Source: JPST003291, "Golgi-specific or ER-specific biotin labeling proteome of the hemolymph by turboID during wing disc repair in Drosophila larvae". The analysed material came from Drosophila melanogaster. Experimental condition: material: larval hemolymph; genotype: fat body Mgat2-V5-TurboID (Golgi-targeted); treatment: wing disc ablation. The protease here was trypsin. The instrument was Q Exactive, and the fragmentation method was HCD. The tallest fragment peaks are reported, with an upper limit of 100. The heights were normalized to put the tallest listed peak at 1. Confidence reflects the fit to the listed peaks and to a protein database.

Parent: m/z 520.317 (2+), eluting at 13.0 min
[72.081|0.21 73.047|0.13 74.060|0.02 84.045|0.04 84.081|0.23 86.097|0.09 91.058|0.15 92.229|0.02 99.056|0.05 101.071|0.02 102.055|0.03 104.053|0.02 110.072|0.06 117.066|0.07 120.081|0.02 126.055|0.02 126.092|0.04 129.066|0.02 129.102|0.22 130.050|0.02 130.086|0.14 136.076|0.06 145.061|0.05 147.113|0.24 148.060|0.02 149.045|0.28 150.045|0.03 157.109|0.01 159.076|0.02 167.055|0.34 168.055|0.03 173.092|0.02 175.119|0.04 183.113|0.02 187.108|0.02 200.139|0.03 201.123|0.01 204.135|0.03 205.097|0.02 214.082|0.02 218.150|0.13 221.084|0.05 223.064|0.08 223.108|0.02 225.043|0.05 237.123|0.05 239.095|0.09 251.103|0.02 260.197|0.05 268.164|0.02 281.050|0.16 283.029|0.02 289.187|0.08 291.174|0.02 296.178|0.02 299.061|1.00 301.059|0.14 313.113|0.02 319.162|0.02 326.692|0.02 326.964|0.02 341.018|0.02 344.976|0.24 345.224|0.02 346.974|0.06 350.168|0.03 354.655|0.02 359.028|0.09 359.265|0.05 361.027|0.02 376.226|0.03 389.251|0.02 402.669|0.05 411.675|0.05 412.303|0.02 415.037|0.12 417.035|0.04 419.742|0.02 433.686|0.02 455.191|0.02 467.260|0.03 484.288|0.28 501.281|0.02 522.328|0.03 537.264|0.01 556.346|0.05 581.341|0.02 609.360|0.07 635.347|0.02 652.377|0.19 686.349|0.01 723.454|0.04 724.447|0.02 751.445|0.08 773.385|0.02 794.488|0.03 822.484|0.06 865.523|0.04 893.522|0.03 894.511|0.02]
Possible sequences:
  RVIDPAVAAK (99%)
Elemental formula: C46H82N14O13 | Calculated monoisotopic mass: 1038.6186 Da | From protein: Sulfhydryl oxidase (Qsox1, Q7JQR3) | Residues: 233-242 | Organism: Drosophila melanogaster | Observed mass: 1038.619 Da | Residues the ladder does not order: R1-D4
Annotated peaks: 147.113 y1; 218.150 y2; 289.187 y3; 556.346 y6; 484.288 b4; 581.341 b5; 291.174 b5 2+; 652.377 b6; 326.692 b6 2+; 751.445 b7; 376.226 b7 2+; 822.484 b8; 893.522 b9; 129.102 y1-H2O; 130.086 y1-NH3; 200.139 y2-H2O; 201.123 y2-NH3; 467.260 b4-NH3; 635.347 b6-NH3; 723.454 a7; 794.488 a8; 865.523 a9; 268.164 int. PAV; 72.081 imm V; 84.081 imm K-NH3; 86.097 imm L/I